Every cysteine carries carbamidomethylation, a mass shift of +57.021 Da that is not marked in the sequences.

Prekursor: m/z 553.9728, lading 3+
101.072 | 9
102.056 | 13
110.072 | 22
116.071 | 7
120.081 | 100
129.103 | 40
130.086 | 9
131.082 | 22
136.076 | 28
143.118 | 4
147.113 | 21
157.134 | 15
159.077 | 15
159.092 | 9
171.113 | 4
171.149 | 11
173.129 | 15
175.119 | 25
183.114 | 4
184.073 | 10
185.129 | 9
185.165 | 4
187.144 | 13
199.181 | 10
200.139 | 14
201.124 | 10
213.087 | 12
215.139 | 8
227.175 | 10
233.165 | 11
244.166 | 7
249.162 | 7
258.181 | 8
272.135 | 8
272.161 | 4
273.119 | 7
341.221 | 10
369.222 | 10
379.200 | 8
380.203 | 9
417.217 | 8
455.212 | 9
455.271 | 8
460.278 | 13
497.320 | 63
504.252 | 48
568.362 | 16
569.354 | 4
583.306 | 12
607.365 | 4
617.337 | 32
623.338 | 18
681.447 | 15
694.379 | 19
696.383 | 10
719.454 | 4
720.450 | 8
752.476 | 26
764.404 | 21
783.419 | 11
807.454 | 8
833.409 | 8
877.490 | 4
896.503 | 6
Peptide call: SIKPDLELFLSQNR (confident, 99%)
Modified residues: none
Monoisotopic mass: 1658.8992 Da
Precursor error: -1.6 ppm
Matched intensity: 34%
Backbone bonds with an ion: 7 of 13
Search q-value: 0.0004
Order taken from the database: S1-I2, K3-E7, Q12-N13
Peak labels:
101.07,Imm-Q
102.06,Imm-E
120.08,Imm-F
173.13,a2+
175.12,y1+
183.11,b2-H2O+
201.12,b2+
272.14,y2-NH3+
417.22,y3+
455.21,internal PDLE
504.25,y4+
617.34,y5+
764.40,y6+
783.42,b7+
877.49,y7+
896.50,b8+

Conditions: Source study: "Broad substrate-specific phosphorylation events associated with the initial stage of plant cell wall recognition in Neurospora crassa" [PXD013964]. The sample was taken from Neurospora crassa. Recorded for this sample: strain: FGSC 2489; genotype: wild type; medium: Vogel's salts, pre-grown on 2% sucrose; treatment: D-galacturonic acid + L-rhamnose; dose: 1 mM each; time: 2 minute. Enzyme used for proteolysis: trypsin. Spectrometer: Q Exactive.